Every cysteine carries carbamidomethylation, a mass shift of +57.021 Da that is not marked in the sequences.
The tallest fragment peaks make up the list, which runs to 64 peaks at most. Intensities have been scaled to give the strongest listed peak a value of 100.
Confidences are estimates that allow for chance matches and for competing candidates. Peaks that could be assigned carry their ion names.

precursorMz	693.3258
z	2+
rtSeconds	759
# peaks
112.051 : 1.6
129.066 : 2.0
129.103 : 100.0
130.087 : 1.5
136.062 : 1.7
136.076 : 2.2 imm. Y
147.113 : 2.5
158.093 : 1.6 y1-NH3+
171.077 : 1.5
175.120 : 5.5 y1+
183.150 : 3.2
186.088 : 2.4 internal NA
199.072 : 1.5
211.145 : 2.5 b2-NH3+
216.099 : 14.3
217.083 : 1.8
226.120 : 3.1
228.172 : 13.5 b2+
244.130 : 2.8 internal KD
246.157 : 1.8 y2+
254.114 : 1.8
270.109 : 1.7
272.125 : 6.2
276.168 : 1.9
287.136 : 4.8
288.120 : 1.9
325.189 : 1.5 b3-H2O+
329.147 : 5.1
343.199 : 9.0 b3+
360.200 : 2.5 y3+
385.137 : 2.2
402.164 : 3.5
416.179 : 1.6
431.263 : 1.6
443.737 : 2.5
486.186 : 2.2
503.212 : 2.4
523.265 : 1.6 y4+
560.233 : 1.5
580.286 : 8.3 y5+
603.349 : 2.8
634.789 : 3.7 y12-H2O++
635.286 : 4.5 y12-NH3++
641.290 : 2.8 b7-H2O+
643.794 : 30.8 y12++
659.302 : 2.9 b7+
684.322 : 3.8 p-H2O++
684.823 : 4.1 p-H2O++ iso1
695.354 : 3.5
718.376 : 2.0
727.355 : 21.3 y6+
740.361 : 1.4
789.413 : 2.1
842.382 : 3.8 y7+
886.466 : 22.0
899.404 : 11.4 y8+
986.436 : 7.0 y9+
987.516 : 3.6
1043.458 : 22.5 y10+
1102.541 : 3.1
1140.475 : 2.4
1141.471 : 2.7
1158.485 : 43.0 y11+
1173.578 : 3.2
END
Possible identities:
  VKDGSGDFGYNAR (99%)
Modified residues: none
Calculated mass: 1384.6371 Da
Precursor mass error: -0.1 ppm
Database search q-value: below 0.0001
Observed mass: 1384.637 Da
Residues whose order the peaks leave open: none

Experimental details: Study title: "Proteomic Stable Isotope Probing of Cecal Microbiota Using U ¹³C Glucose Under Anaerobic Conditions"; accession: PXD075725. The sample: organism: mouse cecal microbiota; treatment: 100% U-13C glucose labelling; medium: deoxygenated M9 medium with 0.3 g/L sodium thioglycolate; setting: anaerobic incubation. Digested with trypsin. Data were collected with HCD fragmentation on Orbitrap Fusion Lumos.